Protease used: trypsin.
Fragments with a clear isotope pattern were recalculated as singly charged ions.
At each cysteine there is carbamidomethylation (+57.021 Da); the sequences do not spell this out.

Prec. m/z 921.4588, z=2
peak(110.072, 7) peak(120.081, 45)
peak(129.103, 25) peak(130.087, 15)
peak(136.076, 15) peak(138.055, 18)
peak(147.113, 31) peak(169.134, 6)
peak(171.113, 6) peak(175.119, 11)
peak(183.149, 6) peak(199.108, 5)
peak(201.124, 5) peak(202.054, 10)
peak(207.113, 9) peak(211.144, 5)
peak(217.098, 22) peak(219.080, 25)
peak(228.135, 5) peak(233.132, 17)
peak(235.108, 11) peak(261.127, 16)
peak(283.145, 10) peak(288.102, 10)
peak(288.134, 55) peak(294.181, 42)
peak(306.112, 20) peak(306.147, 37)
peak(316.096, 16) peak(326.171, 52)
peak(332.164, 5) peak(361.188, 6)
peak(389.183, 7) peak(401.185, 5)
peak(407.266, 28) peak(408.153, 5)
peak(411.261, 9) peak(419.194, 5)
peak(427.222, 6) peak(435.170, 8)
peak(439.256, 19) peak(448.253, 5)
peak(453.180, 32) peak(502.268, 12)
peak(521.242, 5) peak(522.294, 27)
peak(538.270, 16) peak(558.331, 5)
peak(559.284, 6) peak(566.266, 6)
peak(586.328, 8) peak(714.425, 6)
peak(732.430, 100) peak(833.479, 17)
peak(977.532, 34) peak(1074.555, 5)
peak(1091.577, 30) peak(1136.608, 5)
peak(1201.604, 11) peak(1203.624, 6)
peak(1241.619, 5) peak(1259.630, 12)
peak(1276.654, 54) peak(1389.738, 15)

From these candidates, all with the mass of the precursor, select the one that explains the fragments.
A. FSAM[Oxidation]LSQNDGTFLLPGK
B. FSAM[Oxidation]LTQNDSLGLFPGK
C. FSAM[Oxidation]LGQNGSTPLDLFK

The peptide is FSAM[Oxidation]LGQNGSTPLDLFK (C).

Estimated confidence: confident
Annotated peaks:
ion	m/z
F immonium	120.081
y1-H2O	129.103
y1-NH3	130.087
y1	147.113
internal LG	171.113
internal PL-CO	183.149
internal TP	199.108
a2	207.113
internal PL	211.144
b2-H2O	217.098
internal AM[Oxidation]	219.080
internal M[Oxidation]L-CO	233.132
b2	235.108
internal M[Oxidation]L	261.127
internal SAM[Oxidation]-H2O	288.102
b3-H2O	288.134
y2	294.181
internal SAM[Oxidation]	306.112
b3	306.147
internal PLD	326.171
internal AM[Oxidation]L	332.164
b4-CH4SO	389.183
y3	407.266
internal SAM[Oxidation]L	419.194
internal TPLD	427.222
b4-H2O	435.170
internal PLDL	439.256
b4	453.180
b5-CH4SO	502.268
y4	522.294
a5	538.270
b5	566.266
internal PLDLF	586.328
y6-H2O	714.425
y6	732.430
y7	833.479
y9	977.532
y10-NH3	1074.555
y10	1091.577
y12-NH3	1259.630
y12	1276.654
y13	1389.738